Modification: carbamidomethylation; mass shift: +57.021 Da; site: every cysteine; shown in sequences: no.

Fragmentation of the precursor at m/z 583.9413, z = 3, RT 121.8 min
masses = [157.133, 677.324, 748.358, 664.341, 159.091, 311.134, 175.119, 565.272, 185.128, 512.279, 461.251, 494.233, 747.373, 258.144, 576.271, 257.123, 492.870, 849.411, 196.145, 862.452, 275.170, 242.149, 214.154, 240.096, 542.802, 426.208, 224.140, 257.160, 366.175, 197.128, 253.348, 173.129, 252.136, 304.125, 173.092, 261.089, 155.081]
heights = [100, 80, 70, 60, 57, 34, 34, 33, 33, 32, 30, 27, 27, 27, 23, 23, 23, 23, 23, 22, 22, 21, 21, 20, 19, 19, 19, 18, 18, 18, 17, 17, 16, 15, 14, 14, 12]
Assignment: AIQQAMEETATDWQK (confidence 0.99)
Modified residues: none
Molecular formula: C74H116N20O27S
Calculated monoisotopic mass: 1748.8039 Da
Intensity explained: 59%
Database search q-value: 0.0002
Source protein: Putrescine transport system permease protein PotI (spuH, Q9I6I7)
Protein positions: 269-283
Species: Pseudomonas aeruginosa
Residues whose order the peaks leave open: A1-I2, Q3-A5, M6-E8, Q14-K15
Marked peaks: 157.133 a2, 677.324 y5, 748.358 y6, 159.091 immonium W, 185.128 b2, 512.279 b5, 461.251 y3, 258.144 y2-NH3, 576.271 y4, 257.123 internal QQ, 849.411 y7, 275.170 y2, 242.149 internal IQ, 214.154 internal IQ-CO, 257.160 y2-H2O, 366.175 y6-NH3(2+), 173.092 internal TA, 261.089 internal ME, 155.081 internal TA-H2O

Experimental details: Origin (species): Pseudomonas aeruginosa PAO1. Recorded for this sample: material: cells; medium: M9 minimal medium; time: 16 h (mid-log phase). Digested with trypsin. These spectra were measured on Q Exactive.